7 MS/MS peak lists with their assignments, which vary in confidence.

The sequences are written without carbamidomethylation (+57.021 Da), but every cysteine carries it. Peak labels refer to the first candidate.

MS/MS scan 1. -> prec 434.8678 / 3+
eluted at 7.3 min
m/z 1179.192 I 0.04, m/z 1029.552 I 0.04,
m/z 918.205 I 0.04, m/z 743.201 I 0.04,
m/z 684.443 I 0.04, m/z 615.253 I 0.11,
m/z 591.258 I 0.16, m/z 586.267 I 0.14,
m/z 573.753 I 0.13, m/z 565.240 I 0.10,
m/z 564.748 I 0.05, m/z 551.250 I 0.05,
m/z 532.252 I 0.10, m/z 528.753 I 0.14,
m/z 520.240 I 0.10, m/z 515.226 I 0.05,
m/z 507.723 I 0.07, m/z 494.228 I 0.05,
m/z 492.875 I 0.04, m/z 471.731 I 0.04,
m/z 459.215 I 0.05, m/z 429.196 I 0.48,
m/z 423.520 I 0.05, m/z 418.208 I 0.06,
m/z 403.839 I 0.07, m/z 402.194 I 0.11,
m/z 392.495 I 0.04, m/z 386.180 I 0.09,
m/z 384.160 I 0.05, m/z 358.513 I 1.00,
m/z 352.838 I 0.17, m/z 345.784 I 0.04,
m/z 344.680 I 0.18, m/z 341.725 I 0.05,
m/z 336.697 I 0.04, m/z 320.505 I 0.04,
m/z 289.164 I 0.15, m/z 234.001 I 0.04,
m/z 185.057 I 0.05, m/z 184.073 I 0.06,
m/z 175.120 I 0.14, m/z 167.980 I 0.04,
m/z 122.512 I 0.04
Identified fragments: 175.12 y1 | 289.16 y2 | 418.21 y3 | 532.25 y4 | 344.68 y5++ | 402.19 y6++ | 358.51 y8+++ | 615.25 b5 | 386.18 b6++ | 507.72 b8++ | 564.75 b9++ | 515.23 y4-NH3 | 471.73 y7-NH3++ | 528.75 y8-NH3++ | 586.27 y9-NH3++ | 429.20 parent-NH3+++
Plausible peptides:
  NDNRDRNENR (very high, 98%)
Precursor mass error: -0.4 ppm | Stretches of unproven order: N1-D2, N3-R4

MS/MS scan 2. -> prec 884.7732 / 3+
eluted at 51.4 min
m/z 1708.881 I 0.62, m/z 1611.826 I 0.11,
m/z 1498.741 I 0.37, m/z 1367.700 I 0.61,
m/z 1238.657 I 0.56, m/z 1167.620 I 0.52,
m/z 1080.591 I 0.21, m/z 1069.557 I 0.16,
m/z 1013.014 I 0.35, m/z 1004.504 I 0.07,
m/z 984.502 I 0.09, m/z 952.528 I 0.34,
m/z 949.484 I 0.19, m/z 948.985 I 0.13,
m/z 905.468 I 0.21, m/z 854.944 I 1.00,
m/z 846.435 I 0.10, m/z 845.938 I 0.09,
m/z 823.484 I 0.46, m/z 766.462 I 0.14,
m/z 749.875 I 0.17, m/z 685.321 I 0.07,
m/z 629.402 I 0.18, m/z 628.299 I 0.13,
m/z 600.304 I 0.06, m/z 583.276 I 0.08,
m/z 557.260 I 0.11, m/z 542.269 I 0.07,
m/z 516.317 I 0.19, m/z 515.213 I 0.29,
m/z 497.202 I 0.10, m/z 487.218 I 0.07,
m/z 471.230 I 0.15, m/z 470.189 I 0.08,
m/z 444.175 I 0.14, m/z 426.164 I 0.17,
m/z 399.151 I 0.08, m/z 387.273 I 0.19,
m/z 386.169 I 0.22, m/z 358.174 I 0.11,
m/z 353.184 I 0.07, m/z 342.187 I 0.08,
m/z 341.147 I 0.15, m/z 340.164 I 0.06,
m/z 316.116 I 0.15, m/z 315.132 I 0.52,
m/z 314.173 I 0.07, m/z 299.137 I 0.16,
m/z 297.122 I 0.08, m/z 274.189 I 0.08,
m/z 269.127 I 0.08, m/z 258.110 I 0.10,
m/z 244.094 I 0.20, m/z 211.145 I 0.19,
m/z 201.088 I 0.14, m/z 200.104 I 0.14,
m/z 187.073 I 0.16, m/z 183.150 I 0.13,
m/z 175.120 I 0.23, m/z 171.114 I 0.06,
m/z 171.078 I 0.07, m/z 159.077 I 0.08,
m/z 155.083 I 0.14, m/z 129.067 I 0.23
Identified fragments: 175.12 y1 | 274.19 y2 | 387.27 y3 | 516.32 y4 | 629.40 y5 | 766.46 y6 | 823.48 y7 | 952.53 y8 | 1080.59 y9 | 1167.62 y10 | 1238.66 y11 | 1367.70 y12 | 1498.74 y13 | 749.88 y13++ | 1611.83 y14 | 1708.88 y15 | 854.94 y15++ | 905.47 y16++ | 948.99 y17++ | 984.50 y18++ | 1013.01 y19++ | 1069.56 y20++ | 129.07 b2 | 200.10 b3 | 315.13 b4 | 386.17 b5 | 515.21 b6 | 628.30 b7 | 685.32 b8 | 845.94 y15-H2O++ | 846.44 y15-NH3++ | 1004.50 y19-NH3++ | 297.12 b4-H2O | 497.20 b6-H2O | 358.17 a5 | 487.22 a6 | 600.30 a7 | 159.08 int. AS | 171.11 int. LG | 183.15 int. PL-CO | 187.07 int. AD | 201.09 int. AE | 211.15 int. PL | 244.09 int. GAD | 258.11 int. QE | 314.17 int. AEL | 316.12 int. DAE | 342.19 int. PLM | 471.23 int. PLME | 542.27 int. PLMEA | 949.48 y17++ 13C
Plausible peptides:
  AGADAELGASTPLMEASQEGHLELVR (very high, 99%)
Precursor mass error: +4.4 ppm | Stretches of unproven order: A1-G2

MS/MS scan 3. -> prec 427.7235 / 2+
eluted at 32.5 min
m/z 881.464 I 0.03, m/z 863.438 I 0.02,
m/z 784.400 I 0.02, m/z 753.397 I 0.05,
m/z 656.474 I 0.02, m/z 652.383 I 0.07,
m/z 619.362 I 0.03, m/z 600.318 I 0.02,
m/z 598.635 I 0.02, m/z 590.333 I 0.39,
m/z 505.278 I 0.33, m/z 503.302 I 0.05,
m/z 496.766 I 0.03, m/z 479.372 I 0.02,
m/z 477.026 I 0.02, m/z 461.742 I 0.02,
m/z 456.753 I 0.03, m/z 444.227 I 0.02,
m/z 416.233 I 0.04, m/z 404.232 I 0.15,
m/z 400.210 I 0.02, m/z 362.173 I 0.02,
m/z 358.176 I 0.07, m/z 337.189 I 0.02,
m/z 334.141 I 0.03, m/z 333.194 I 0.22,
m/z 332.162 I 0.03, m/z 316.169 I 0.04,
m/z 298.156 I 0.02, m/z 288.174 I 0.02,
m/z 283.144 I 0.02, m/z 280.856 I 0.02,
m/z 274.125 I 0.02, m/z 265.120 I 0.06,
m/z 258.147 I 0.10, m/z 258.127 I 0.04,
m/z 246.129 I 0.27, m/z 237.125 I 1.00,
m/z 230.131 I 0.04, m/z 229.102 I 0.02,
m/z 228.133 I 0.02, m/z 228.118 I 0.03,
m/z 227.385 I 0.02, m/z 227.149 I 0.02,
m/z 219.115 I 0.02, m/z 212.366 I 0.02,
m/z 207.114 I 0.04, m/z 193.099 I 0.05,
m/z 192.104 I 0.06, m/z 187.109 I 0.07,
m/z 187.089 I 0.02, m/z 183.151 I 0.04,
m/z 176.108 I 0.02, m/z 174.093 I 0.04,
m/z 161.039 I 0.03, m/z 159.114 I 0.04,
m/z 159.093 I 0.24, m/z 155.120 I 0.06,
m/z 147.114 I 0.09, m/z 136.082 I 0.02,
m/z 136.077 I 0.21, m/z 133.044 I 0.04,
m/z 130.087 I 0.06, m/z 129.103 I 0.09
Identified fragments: 147.11 y1 | 333.19 y2 | 404.23 y3 | 503.30 y4 | 590.33 y5 | 753.40 y6 | 265.12 b2 | 129.10 y1-H2O | 130.09 y1-NH3 | 316.17 y2-NH3 | 334.14 b3-H2O | 237.13 a2 | 159.11 int. SV-CO | 187.11 int. SV | 230.13 int. AW-CO | 258.13 int. AW | 258.15 int. SVA | 444.23 int. SVAW | 136.08 Y immonium | 159.09 W immonium
Plausible peptides:
  TYSVAWK (very high, 99%)
Precursor mass error: -1.1 ppm | Stretches of unproven order: none

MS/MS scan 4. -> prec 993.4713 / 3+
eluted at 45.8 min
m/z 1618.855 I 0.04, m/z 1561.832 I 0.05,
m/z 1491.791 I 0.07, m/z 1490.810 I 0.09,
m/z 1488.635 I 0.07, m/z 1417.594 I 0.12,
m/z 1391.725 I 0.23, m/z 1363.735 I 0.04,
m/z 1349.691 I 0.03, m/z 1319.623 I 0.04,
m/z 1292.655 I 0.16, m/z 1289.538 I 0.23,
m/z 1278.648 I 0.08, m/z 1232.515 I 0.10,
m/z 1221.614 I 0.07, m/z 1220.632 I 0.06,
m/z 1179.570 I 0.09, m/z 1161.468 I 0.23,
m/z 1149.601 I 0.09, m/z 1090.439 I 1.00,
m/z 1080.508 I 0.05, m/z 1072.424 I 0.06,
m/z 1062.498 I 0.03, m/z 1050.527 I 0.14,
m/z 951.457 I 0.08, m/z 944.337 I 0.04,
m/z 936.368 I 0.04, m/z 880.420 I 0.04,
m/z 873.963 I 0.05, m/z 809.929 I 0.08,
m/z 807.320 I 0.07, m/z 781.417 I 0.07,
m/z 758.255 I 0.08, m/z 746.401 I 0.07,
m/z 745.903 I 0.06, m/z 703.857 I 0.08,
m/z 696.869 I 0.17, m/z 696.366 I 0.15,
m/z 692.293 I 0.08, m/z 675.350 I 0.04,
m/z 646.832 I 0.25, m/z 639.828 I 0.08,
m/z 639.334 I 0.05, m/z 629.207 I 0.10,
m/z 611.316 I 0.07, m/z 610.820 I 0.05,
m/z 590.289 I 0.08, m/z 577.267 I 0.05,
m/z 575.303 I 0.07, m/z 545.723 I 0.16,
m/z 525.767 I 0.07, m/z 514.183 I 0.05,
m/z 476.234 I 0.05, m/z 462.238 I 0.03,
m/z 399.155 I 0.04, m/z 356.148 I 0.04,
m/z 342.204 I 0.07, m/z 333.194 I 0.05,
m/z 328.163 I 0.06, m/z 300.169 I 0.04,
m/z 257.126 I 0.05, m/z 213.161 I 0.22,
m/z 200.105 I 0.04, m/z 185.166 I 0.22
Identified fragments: 333.19 y2 | 462.24 y3 | 577.27 y4 | 692.29 y5 | 807.32 y6 | 936.37 y7 | 1090.44 y9 | 545.72 y9++ | 1161.47 y10 | 1232.52 y11 | 1289.54 y12 | 1417.59 y14 | 1488.64 y15 | 213.16 b2 | 342.20 b3 | 1221.61 b11 | 611.32 b11++ | 1292.66 b12 | 646.83 b12++ | 1391.73 b13 | 696.37 b13++ | 745.90 b14++ | 1561.83 b15 | 781.42 b15++ | 1618.86 b16 | 809.93 b16++ | 873.96 b18++ | 1072.42 y9-H2O | 185.17 a2 | 1363.74 a13 | 200.11 int. AGA | 257.13 int. AGAG | 356.15 int. EPE | 399.16 int. PGED | 514.18 int. PGEDD | 629.21 int. PGEDDD | 696.87 b13++ 13C | 746.40 b14++ 13C
Plausible peptides:
  LVEPEEPREAAAVVAGAGAAPGEDDDEWK (very high, 99%)
Precursor mass error: -0.7 ppm | Stretches of unproven order: L1-V2, P4-A11, P21-G22, W28-K29

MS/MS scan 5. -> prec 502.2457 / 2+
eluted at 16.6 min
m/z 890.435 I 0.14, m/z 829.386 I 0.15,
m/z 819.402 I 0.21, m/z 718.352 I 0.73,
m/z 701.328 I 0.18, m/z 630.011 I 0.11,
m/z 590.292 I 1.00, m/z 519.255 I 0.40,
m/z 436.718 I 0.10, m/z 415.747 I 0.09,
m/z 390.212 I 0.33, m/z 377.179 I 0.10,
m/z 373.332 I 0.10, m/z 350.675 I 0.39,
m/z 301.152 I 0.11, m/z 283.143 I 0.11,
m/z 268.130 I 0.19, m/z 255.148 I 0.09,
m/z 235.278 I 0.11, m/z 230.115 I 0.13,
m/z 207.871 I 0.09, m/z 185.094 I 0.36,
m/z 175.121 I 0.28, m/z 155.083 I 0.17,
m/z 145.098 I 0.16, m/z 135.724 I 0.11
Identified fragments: 175.12 y1 | 390.21 y3 | 519.26 y4 | 590.29 y5 | 718.35 y6 | 819.40 y7 | 890.44 y8 | 185.09 b2 | 829.39 b8 | 701.33 y6-NH3 | 350.68 y6-H2O++ | 436.72 y8-H2O++ | 268.13 b3-H2O | 230.12 int. TQ | 283.14 int. ATQ-H2O | 301.15 int. ATQ
Plausible peptides:
  (ac)-AATQAESQR (very high, 99%)
Precursor mass error: +3.8 ppm | Stretches of unproven order: S7-Q8

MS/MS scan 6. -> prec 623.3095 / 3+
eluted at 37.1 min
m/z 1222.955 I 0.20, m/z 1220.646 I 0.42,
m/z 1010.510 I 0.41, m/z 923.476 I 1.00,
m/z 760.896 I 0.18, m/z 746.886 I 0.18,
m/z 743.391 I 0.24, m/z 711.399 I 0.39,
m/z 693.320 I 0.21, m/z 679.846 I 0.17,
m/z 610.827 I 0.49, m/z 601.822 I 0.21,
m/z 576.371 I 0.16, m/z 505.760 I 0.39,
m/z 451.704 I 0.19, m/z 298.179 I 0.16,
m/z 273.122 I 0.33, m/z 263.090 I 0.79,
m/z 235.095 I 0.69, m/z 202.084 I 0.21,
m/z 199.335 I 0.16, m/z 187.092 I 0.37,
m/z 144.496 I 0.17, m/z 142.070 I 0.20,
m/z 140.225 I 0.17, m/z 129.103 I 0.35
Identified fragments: 711.40 y6 | 923.48 y8 | 1010.51 y9 | 505.76 y9++ | 1220.65 y11 | 610.83 y11++ | 746.89 y15++ | 263.09 b2 | 601.82 y11-H2O++ | 235.10 a2 | 202.08 int. SGG | 273.12 int. SGGA | 298.18 int. PLS
Plausible peptides:
  MMISGGAPLSPDTHAQVR (high, 90%)
Precursor mass error: -0.7 ppm | Stretches of unproven order: S4-A7, P8-L9, P11-D12, T13-R18

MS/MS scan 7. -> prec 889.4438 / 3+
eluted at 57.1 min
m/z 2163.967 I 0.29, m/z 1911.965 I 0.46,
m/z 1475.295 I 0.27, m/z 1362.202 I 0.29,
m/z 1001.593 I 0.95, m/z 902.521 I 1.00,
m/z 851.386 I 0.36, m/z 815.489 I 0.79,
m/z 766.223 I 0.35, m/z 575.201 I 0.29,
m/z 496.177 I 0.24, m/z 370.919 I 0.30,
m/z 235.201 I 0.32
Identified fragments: 815.49 y7 | 902.52 y8 | 1001.59 y9 | 851.39 b6
Plausible peptides:
  EYRECILEEDQSLVSPSVLIMR (low, 60%)

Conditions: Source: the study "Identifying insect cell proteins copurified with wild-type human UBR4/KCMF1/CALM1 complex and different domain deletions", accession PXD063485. Organism: Trichoplusia ni. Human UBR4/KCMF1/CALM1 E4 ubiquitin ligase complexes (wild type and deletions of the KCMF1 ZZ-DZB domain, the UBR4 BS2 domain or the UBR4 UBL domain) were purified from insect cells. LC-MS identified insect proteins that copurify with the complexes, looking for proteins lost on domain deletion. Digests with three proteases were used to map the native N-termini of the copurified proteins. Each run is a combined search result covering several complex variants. Sample conditions: strain: High Five cells; material: purified recombinant human UBR4/KCMF1/CALM1 complex with copurified insect proteins; extract: HisTrap affinity and size-exclusion purification. Digest: trypsin. Data were collected with HCD fragmentation on Orbitrap Exploris 480.